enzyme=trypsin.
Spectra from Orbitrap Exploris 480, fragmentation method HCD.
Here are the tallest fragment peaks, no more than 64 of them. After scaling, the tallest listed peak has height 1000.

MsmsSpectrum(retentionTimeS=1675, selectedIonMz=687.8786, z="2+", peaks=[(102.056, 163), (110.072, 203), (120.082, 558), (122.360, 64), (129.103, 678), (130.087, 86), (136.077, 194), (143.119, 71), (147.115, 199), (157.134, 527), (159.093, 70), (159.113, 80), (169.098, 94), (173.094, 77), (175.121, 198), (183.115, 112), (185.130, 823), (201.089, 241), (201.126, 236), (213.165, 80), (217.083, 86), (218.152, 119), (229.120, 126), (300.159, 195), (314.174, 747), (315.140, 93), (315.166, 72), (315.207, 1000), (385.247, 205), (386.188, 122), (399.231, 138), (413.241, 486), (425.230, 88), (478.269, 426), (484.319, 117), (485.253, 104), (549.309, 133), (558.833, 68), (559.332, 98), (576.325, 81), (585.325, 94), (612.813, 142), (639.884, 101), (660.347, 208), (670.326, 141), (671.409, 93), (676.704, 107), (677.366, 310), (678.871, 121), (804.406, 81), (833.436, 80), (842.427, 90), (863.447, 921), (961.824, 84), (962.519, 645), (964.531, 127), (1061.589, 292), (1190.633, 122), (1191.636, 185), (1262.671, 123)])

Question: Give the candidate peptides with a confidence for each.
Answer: LAEVVWQAYPAK
Confidence in the match: 99%

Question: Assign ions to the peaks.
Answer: 102.056 E immonium, 129.103 y1-18, 130.087 y1-17, 136.077 Y immonium, 147.115 y1, 157.134 a2, 159.093 W immonium, 169.098 int(PA), 173.094 int(AE-28), 185.130 b2, 201.089 int(AE), 201.126 y2-17, 218.152 y2, 229.120 int(EV), 300.159 int(AEV), 314.174 b3, 315.207 y3, 385.247 a4, 386.188 int(WQA), 413.241 b4, 478.269 y4, 485.253 int(VWQA), 549.309 y5, 660.347 y6-17, 677.366 y6, 678.871 prec-18^2, 863.447 y7, 962.519 y8, 1061.589 y9, 1190.633 y10

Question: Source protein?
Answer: Ribosomal RNA small subunit methyltransferase H (rsmH, A0A4P6HZ71, Solidesulfovibrio carbinolicus), residues 186 to 197.